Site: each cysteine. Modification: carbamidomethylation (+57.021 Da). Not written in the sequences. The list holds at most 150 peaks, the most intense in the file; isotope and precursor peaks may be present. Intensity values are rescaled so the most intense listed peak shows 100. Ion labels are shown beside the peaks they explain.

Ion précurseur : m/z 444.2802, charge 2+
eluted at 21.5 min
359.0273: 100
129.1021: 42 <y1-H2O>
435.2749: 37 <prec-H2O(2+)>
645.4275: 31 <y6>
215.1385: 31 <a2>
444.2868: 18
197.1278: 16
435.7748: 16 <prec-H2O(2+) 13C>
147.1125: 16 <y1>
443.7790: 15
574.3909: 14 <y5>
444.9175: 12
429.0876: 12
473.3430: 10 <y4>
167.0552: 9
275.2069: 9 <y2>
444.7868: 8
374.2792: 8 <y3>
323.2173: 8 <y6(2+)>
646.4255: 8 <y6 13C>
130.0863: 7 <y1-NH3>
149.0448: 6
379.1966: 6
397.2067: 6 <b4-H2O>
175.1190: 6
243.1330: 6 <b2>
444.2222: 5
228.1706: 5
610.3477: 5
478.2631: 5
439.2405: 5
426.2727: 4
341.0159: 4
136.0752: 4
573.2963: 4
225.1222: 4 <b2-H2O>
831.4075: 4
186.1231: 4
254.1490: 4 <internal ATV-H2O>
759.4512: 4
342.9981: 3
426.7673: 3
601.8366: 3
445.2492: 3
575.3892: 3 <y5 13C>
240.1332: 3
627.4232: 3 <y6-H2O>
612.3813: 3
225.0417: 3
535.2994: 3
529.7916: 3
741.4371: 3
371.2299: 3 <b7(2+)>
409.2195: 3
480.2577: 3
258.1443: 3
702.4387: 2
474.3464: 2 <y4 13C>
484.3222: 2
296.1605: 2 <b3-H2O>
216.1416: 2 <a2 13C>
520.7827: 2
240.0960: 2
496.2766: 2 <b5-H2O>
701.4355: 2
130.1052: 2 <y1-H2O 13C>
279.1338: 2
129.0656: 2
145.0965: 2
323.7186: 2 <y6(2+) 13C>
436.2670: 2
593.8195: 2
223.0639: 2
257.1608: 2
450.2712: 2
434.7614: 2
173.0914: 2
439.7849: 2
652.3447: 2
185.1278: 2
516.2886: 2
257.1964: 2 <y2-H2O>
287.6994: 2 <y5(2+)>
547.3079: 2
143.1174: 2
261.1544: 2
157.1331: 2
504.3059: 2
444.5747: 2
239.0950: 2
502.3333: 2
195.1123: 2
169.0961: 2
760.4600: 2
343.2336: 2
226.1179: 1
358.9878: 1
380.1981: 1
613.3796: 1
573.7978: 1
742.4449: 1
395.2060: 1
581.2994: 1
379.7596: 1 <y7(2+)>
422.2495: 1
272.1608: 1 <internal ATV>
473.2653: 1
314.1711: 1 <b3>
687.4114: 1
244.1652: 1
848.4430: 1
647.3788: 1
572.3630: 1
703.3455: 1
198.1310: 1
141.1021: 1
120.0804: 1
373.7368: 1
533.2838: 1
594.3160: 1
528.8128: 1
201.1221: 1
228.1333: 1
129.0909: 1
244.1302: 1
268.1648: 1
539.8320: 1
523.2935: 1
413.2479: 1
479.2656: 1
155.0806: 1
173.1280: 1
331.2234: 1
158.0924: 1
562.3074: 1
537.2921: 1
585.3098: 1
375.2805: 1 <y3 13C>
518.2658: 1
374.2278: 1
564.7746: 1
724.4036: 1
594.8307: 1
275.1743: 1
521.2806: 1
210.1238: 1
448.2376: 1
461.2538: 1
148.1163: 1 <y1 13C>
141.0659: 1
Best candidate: EIATVVKK, probability 99%
Modified residues: none
Precursor mass error: -3.3 ppm
Matched intensity: 41%
Cleavages seen: 7 of 7
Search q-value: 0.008
Observed mass: 886.546 Da

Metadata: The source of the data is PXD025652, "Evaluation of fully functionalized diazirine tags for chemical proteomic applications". The origin of the sample is Homo sapiens. Proteins were cut into peptides with trypsin. These are HCD spectra acquired on Orbitrap Fusion Lumos.